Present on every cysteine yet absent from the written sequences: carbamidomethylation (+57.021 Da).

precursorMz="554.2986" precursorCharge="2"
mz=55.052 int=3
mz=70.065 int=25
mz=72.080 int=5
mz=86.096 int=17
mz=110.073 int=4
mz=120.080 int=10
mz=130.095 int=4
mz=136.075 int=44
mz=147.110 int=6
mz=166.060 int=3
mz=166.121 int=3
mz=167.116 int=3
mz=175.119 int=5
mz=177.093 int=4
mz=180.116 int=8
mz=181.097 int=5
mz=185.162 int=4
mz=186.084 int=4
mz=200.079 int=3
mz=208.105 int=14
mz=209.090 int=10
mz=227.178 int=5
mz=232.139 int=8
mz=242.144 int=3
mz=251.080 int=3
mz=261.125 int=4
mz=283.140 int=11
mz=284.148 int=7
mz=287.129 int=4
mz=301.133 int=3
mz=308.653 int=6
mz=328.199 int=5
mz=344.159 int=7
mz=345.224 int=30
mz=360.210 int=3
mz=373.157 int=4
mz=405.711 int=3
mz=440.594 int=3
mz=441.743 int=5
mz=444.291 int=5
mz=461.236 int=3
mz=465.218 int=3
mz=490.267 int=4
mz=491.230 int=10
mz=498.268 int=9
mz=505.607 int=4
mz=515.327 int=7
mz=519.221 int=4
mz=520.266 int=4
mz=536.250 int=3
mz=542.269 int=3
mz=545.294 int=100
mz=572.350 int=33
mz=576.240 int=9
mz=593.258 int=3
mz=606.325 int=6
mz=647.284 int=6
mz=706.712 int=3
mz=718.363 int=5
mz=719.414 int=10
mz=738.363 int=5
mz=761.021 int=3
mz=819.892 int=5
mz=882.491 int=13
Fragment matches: 175.119 (y1+) | 232.139 (y2+) | 345.224 (y3+) | 444.291 (y4+) | 515.327 (y5+) | 572.350 (y6+) | 719.414 (y7+) | 360.210 (y7++) | 882.491 (y8+) | 441.743 (y8++) | 490.267 (y9++) | 536.250 (b4+) | 328.199 (y3-NH3+) | 208.105 (b2-H2O+) | 209.090 (b2-NH3+) | 519.221 (b4-NH3+) | 576.240 (b5-NH3+) | 647.284 (b6-NH3+) | 545.294 (parent-H2O++) | 70.065 (imm P) | 72.080 (imm V) | 86.096 (imm L/I) | 120.080 (imm F) | 136.075 (imm Y)
ID: QPYFGAVIGR [confident]
PTMs: none
Calculated mass: 1106.5873 Da
Bonds covered: 9 of 9
Protein: Galactose mutarotase (GALM, Q96C23)
Residues: 69-78
Protein's organism: Homo sapiens
Measured neutral mass: 1106.583 Da
Order not shown by the fragments: none

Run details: Sample organism: Homo sapiens. Sample details: material: kidney explant tissue (formalin-fixed paraffin-embedded); clinical group: non-diabetic control. Enzyme used for proteolysis: trypsin. Instrument: 6550 iFunnel Q-TOF LC/MS, CID.